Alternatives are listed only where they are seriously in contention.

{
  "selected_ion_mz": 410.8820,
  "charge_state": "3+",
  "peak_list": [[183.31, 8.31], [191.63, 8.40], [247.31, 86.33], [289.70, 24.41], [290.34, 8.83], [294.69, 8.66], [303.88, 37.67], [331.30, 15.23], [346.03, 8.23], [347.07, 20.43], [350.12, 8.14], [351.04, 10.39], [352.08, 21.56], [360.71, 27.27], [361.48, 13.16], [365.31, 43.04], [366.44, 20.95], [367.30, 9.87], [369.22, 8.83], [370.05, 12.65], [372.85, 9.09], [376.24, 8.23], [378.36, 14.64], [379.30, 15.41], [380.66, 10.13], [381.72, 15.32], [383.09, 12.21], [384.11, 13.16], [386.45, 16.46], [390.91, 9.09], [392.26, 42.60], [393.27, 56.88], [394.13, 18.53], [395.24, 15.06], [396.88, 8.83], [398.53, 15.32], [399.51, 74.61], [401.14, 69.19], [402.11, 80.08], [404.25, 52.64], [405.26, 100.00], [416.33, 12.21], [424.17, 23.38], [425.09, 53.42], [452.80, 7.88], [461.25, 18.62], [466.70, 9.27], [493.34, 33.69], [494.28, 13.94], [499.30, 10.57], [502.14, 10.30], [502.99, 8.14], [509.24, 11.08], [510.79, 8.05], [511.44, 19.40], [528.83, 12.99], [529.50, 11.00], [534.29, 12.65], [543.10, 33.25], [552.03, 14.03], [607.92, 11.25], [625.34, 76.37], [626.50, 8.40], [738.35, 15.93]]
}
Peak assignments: y4+ = 424.17; y5+ +S = 511.44; y6+ +N = 625.34; y7+ +L = 738.35; y7++ = 370.05; b3+ +RAH = 365.31; b3++ = 183.31; b4+ +Q = 493.34; b5++ +L = 303.88; b7++ +NS = 404.25; b9++ +GG = 461.25; b10++ +Y = 543.10; b6++ or y7-H2O++ = 360.71; prec-H2O+++ = 405.26; b4+ M+1 = 494.28; y6+ M+1 = 626.50
Peptide: RAHQLNSGGYK (confident, 99%)
Bond coverage: 7 of 10; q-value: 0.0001

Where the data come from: Species listed for the study: Bathymodiolus thermophilus and Bathymodiolus azoricus. For digestion, trypsin was used. Fragments were measured at unit resolution, so match them within 0.5 m/z.